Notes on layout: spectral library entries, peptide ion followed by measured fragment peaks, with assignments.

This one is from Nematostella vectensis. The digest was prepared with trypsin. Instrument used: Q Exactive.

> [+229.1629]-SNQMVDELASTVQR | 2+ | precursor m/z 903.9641
101.0710=8(imm. Q) 110.0711=15 112.0867=12(imm. R-17) 115.0865=6 120.0807=7
133.0427=7 138.0544=15 140.0465=100 150.0545=10 158.0916=11(y1-17)
164.0465=13 168.0646=25 175.1182=68(y1) 176.1590=28 182.0568=10
188.1586=14 204.0857=12 228.1337=7 230.1692=86(tag ion) 245.0762=10
248.1800=7 266.0779=15 268.1398=8 284.0879=10 286.1494=18(y2-17)
289.0933=11 289.2059=16(a1) 303.1762=8(y2) 307.1038=30 317.2007=22(b1)
325.1144=21 355.1925=20 369.2085=10 376.2743=15 431.2430=18(b2)
488.2548=7 513.2523=8 531.3077=14(a3) 559.3016=37(b3) 590.3233=8(y5)
661.3606=9(y6) 690.3406=33(b4) 704.3276=17 763.3646=10 773.3489=16
774.4429=14(y7) 789.4100=23(b5) 791.3585=41 876.4498=9 882.4503=13
1018.5118=12(y9) 1033.4791=37(b7) 1117.5784=10(y10) 1146.5620=13(b8) 1218.6005=15
1248.6129=11(y11) 1377.6686=8 1491.7246=14 1578.7582=15 1631.7552=7
1632.7709=15 1648.7773=7 1649.7894=53 1789.9027=30
Certainty: 0.99

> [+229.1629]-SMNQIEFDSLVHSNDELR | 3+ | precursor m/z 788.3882
101.0708=8(imm. Q) 102.0549=10(imm. E) 110.0711=65(imm. H) 120.0804=39(imm. F) 158.0917=5(y1-17)
166.0604=4 173.1277=5(internal SL-28) 175.1182=26(y1) 201.1225=5(internal SL) 203.0653=3(internal DS)
210.6268=5 225.0972=6(internal HS) 230.1692=10(tag ion) 231.1120=3 237.1336=7(internal VH)
243.1079=3(internal NQ) 243.1329=5(internal IE) 249.1225=3 259.1065=6 263.1014=7(internal FD)
288.2016=33(y2) 317.2007=7(b1) 332.1223=8(internal FDS-18) 350.1328=6(internal FDS) 371.1922=9(internal QIE)
374.1320=5(internal EFD-18) 392.1433=4(internal EFD) 417.2436=23(y3) 448.2411=17(b2) 454.1658=5(internal HSND)
532.2709=4(y4) 562.2833=34(b3) 579.3094=20 583.2086=5 646.3116=11(y5)
662.3460=11(a4) 689.3387=5 690.3408=99(b4) 696.2924=3 733.3441=55(y6)
758.4031=8 775.4291=5(a5) 786.3973=6(b5-17) 803.4244=49(b5) 852.3925=18(y7-18)
870.4025=100(y7) 904.4711=4(a6) 915.4393=4(b6-17) 932.4666=54(b6) 951.4609=5(y8-18)
969.4708=41(y8) 1079.5345=9(b7) 1082.5541=8(y9) 1169.5850=17(y10) 1194.5601=20(b8)
1263.5815=16(b9-18) 1281.5927=19(b9) 1284.6127=10(y11) 1366.6792=3(a10) 1376.6688=5(b10-18)
1394.6759=8(b10) 1431.6798=9(y12) 1493.7462=6(b11) 1560.7235=7(y13)
Certainty: 0.99

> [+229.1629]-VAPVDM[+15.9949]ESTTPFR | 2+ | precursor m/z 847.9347
112.0870=1(imm. R-17) 133.0428=2 140.0468=4 158.0921=2(y1-17) 175.1186=10(y1)
176.1592=4 188.1592=2 217.1331=2 230.1696=30(tag ion) 245.1280=2
301.2429=20(a1) 305.1598=2(y2-17) 328.2535=2 329.2378=30(b1) 372.2798=5(a2)
400.2749=27(b2) 402.2130=8(y3-17) 419.2394=5(y3) 503.2600=4(y4-17) 520.2864=3(y4)
553.2922=3 568.4009=4(a4) 596.3954=3(b4) 621.3335=2(y5) 683.4271=4(a5)
685.3274=2 691.3355=3(y6-17) 708.3658=7(y6) 711.4218=16(b5) 713.3220=3
753.3696=5 782.3439=4 793.9208=8 800.3546=5 837.4083=2(y7)
840.4216=4 868.3951=2 871.4279=3 881.4125=3 899.4223=2
920.4448=17(y8-64) 923.5015=3(b7-64) 984.4426=2(y8) 1013.4648=7 1035.4711=3(y9-64)
1084.5026=5 1134.5400=2(y10-64) 1184.5248=1 1187.5647=2 1194.6157=2
1212.6293=2(b10-64) 1231.5928=21(y11-64) 1258.6079=2(b10-18) 1295.5901=3(y11) 1302.6300=18(y12-64)
1366.6281=2(y12) 1401.6974=4 1455.7130=3 1472.7341=7 1473.7319=17
1537.7367=2 1544.8226=11 1612.8514=3 1630.8593=100
Certainty: 0.99

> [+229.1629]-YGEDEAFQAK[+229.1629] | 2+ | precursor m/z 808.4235
101.0710=4(imm. Q) 110.0710=6 120.0805=6(imm. F) 133.0426=3 136.0752=5(imm. Y)
138.0543=3 140.0466=43 150.0544=3 158.1353=6 164.0466=4
168.0649=12 175.1185=10 176.1590=14 182.0572=4 188.1592=9
230.1694=100(tag ion) 232.1399=5 248.0671=3 248.1798=7 266.0778=10
273.2110=4 284.0882=6 289.0930=5 301.2061=3 307.1040=9
325.1146=8 355.1944=3 365.2368=11(a1) 369.2086=4 376.2744=31(y1)
393.2325=17(b1) 447.3112=16(y2) 450.2535=5(b2) 551.3023=3(a3) 558.3427=4(y3-17)
575.3696=11(y3) 579.2955=10(b3) 646.3804=8 694.3226=35(b4) 722.4349=11(y4)
744.4515=13 793.4763=12(y5) 795.3700=4(a5) 823.3637=18(b5) 866.4022=4(a6)
894.4007=15(b6) 904.5040=3(y6-18) 922.5167=16(y6) 1013.4753=7(a7) 1037.5450=6(y7)
1041.4700=13(b7) 1058.4924=3 1131.5994=15 1141.5277=5(a8) 1169.5277=14(b8)
1223.6046=16(y9) 1240.5635=7(b9) 1258.5684=5 1379.6740=8 1386.6615=9
1440.6843=9 1457.7076=22 1458.7032=63 1597.8248=6
Certainty: 0.99